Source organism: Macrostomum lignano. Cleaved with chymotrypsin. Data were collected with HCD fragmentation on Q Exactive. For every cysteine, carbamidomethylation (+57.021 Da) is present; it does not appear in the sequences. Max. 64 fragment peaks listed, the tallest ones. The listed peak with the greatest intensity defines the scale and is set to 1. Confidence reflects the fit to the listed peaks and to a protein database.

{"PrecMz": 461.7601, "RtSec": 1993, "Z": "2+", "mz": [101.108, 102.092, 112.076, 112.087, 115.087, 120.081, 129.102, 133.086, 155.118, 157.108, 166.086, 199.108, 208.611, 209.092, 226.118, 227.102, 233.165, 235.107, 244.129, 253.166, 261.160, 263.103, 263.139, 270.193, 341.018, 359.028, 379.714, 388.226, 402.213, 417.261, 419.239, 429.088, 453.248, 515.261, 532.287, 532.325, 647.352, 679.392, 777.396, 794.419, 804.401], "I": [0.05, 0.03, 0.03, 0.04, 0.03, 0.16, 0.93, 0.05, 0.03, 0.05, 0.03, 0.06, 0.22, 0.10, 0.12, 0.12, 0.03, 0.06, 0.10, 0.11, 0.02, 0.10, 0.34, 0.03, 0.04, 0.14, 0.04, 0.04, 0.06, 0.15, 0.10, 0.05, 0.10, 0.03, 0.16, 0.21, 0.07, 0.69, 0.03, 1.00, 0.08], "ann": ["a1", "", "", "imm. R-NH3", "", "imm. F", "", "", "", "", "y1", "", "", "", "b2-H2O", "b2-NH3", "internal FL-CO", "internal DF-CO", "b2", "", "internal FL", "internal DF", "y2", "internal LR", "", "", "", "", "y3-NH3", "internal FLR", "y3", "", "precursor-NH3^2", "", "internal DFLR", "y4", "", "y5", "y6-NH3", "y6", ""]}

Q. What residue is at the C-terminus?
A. Phenylalanine [F].

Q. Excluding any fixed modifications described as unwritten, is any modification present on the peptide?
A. No, none to report.

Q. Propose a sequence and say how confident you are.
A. KDFLRPF
Reliability: 99%

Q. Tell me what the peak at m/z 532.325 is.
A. The ion at m/z 532.325 is y4, corresponding to the last 4 residues (LRPF), charge 1+.

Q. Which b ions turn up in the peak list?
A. b2.

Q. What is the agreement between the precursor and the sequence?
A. Calculated m/z 461.7609 implies an error of -1.7 ppm.

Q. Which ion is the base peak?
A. The identity of the m/z 794.419 peak is y6: the last 6 residues (DFLRPF), charge 1+.